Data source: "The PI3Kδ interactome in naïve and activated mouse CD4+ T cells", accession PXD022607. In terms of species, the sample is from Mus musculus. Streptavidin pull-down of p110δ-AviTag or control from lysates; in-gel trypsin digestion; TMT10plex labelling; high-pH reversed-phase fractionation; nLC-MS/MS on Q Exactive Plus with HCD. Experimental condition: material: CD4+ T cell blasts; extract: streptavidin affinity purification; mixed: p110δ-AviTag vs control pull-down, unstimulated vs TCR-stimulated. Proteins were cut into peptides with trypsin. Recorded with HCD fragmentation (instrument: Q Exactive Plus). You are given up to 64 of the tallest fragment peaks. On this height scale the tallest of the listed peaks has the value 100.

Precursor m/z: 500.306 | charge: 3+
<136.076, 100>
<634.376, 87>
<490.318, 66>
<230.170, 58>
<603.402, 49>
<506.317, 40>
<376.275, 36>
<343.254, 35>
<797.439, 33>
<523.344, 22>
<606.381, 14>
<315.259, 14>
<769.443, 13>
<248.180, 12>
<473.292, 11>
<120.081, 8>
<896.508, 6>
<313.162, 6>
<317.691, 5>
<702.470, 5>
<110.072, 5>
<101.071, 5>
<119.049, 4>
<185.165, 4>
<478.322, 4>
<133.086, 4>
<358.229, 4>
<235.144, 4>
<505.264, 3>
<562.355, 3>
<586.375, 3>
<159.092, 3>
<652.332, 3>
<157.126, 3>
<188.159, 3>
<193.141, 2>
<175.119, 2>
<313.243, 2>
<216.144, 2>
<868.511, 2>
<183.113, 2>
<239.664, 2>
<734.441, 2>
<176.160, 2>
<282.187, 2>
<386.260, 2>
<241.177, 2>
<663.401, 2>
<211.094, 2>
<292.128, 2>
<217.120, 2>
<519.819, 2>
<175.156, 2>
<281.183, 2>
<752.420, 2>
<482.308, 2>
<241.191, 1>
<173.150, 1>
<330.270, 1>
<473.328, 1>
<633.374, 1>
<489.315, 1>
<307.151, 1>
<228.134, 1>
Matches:
1. [TMT6plex]-IYQYVINK[TMT6plex] - confident
Modified residues: a TMT 6/10/11-plex tag on the N-terminus and a TMT 6/10/11-plex tag on K8 | Chemical formula: C66[13C]8H117N13[15N]2O17 | Calculated mass: 1497.8961 Da | Cleavages seen: 7 of 7 | Residues whose order the peaks leave open: none
Assignments:
<136.076, 100> = immonium Y
<634.376, 87> = b3+
<490.318, 66> = y2+
<230.170, 58> = cleaved tag
<603.402, 49> = y3+
<506.317, 40> = b2+
<376.275, 36> = y1+
<343.254, 35> = b1+
<797.439, 33> = b4+
<523.344, 22> = ?
<606.381, 14> = a3+
<315.259, 14> = a1+
<769.443, 13> = a4+
<248.180, 12> = ?
<473.292, 11> = y2-NH3+
<120.081, 8> = ?
<896.508, 6> = b5+
<313.162, 6> = ?
<317.691, 5> = ?
<702.470, 5> = y4+
<110.072, 5> = ?
<101.071, 5> = immonium Q
<119.049, 4> = ?
<185.165, 4> = ?
<478.322, 4> = a2+
<133.086, 4> = ?
<358.229, 4> = ?
<235.144, 4> = ?
<505.264, 3> = ?
<562.355, 3> = ?
<586.375, 3> = y3-NH3+
<159.092, 3> = ?
<652.332, 3> = ?
<157.126, 3> = ?
<188.159, 3> = ?
<193.141, 2> = ?
<175.119, 2> = ?
<313.243, 2> = ?
<216.144, 2> = ?
<868.511, 2> = a5+
<183.113, 2> = ?
<239.664, 2> = ?
<734.441, 2> = ?
<176.160, 2> = ?
<282.187, 2> = ?
<386.260, 2> = ?
<241.177, 2> = ?
<663.401, 2> = ?
<211.094, 2> = ?
<292.128, 2> = internal YQ
<217.120, 2> = ?
<519.819, 2> = ?
<175.156, 2> = ?
<281.183, 2> = ?
<752.420, 2> = ?
<482.308, 2> = ?
<241.191, 1> = ?
<173.150, 1> = ?
<330.270, 1> = ?
<473.328, 1> = ?
<633.374, 1> = ?
<489.315, 1> = ?
<307.151, 1> = ?
<228.134, 1> = internal IN